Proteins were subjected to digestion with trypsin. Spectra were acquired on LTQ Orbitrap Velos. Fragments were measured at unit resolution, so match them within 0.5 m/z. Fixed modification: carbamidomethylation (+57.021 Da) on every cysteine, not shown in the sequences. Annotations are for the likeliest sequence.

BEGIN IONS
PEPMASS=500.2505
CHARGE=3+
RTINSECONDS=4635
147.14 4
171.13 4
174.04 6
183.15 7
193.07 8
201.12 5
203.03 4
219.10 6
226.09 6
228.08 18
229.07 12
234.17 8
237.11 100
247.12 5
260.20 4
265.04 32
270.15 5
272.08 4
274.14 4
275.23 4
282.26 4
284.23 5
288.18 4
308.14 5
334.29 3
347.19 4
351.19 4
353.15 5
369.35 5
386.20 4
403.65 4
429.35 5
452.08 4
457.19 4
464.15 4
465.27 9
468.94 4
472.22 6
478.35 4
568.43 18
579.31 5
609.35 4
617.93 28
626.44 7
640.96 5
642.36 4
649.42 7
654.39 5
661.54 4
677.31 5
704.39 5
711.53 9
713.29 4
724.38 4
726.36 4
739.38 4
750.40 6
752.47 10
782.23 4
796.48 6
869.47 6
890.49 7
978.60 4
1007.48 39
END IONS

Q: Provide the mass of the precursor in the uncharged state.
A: It is 1497.730 Da, since (m/z − 1.00728) × 3 gives that value.

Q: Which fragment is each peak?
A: 147.14 [y1] | 234.17 [y2] | 237.11 [a2] | 265.04 [b2] | 347.19 [y3] | 478.35 [y4] | 568.43 [y10 2+] | 609.35 [y5] | 617.93 [y11 2+] | 724.38 [y6] | 890.49 [b8] | 1007.48 [y9]

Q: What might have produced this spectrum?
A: TYVKPADDMMISK
How sure: firm, 99%

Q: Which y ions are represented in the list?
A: y1, y2, y3, y4, y5, y6, y9, y10 and y11.

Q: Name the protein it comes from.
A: NIPSNAP family protein (CGC21_14095, A0A3S7XB71), residues 93 to 105; number of other genes with the same peptide: 1.